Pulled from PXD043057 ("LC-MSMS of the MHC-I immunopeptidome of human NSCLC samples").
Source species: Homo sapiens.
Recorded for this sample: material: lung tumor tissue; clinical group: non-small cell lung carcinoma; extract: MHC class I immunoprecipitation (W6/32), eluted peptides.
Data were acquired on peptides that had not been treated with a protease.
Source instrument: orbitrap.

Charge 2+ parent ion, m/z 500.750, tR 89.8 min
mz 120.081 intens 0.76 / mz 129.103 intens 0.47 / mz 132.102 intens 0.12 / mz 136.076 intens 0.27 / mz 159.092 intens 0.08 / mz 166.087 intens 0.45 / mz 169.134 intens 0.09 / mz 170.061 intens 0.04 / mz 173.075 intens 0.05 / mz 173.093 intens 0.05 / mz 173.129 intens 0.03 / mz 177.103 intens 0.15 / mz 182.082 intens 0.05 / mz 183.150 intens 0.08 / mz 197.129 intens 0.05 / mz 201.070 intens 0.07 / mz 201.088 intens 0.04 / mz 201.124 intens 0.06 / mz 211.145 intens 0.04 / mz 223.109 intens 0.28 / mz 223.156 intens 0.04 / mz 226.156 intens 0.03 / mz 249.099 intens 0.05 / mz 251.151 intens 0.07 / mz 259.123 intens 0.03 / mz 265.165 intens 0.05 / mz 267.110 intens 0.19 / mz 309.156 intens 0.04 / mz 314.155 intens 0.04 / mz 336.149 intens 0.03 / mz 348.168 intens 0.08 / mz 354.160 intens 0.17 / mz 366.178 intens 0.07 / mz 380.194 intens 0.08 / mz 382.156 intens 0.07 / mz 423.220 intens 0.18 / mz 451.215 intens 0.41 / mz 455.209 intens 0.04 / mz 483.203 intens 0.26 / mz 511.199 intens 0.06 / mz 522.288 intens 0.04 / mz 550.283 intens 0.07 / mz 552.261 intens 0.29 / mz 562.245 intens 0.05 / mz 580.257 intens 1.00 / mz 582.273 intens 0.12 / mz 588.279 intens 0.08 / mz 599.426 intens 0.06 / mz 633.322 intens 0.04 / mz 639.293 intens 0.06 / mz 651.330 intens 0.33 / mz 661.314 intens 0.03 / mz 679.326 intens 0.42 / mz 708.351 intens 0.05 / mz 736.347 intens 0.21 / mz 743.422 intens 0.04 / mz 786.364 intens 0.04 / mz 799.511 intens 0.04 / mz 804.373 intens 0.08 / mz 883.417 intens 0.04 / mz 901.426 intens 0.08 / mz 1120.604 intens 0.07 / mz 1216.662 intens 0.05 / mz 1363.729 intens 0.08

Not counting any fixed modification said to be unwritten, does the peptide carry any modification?
No, nothing to report.

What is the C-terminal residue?
Phenylalanine (F)

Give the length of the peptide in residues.
9 residues long.

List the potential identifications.
VPCLHEVGF (confident)

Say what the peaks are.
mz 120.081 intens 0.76 Imm-F / mz 129.103 intens 0.47 ? / mz 132.102 intens 0.12 ? / mz 136.076 intens 0.27 ? / mz 159.092 intens 0.08 ? / mz 166.087 intens 0.45 y1 / mz 169.134 intens 0.09 a2 / mz 170.061 intens 0.04 ? / mz 173.075 intens 0.05 ? / mz 173.093 intens 0.05 ? / mz 173.129 intens 0.03 ? / mz 177.103 intens 0.15 ? / mz 182.082 intens 0.05 ? / mz 183.150 intens 0.08 ? / mz 197.129 intens 0.05 b2 / mz 201.070 intens 0.07 ? / mz 201.088 intens 0.04 ? / mz 201.124 intens 0.06 ? / mz 211.145 intens 0.04 ? / mz 223.109 intens 0.28 y2 / mz 223.156 intens 0.04 ? / mz 226.156 intens 0.03 ? / mz 249.099 intens 0.05 ? / mz 251.151 intens 0.07 ? / mz 259.123 intens 0.03 ? / mz 265.165 intens 0.05 ? / mz 267.110 intens 0.19 ? / mz 309.156 intens 0.04 ? / mz 314.155 intens 0.04 internal-PCL / mz 336.149 intens 0.03 ? / mz 348.168 intens 0.08 internal-HEV-H2O / mz 354.160 intens 0.17 internal-CLH / mz 366.178 intens 0.07 internal-HEV / mz 380.194 intens 0.08 internal-LHE / mz 382.156 intens 0.07 ? / mz 423.220 intens 0.18 ? / mz 451.215 intens 0.41 internal-PCLH / mz 455.209 intens 0.04 ? / mz 483.203 intens 0.26 internal-CLHE / mz 511.199 intens 0.06 ? / mz 522.288 intens 0.04 a5 / mz 550.283 intens 0.07 b5 / mz 552.261 intens 0.29 ? / mz 562.245 intens 0.05 ? / mz 580.257 intens 1.00 internal-PCLHE / mz 582.273 intens 0.12 ? / mz 588.279 intens 0.08 y5 / mz 599.426 intens 0.06 ? / mz 633.322 intens 0.04 ? / mz 639.293 intens 0.06 ? / mz 651.330 intens 0.33 a6 / mz 661.314 intens 0.03 b6-H2O / mz 679.326 intens 0.42 b6 / mz 708.351 intens 0.05 ? / mz 736.347 intens 0.21 ? / mz 743.422 intens 0.04 ? / mz 786.364 intens 0.04 y7-H2O / mz 799.511 intens 0.04 ? / mz 804.373 intens 0.08 y7 / mz 883.417 intens 0.04 y8-H2O / mz 901.426 intens 0.08 y8 / mz 1120.604 intens 0.07 ? / mz 1216.662 intens 0.05 ? / mz 1363.729 intens 0.08 ?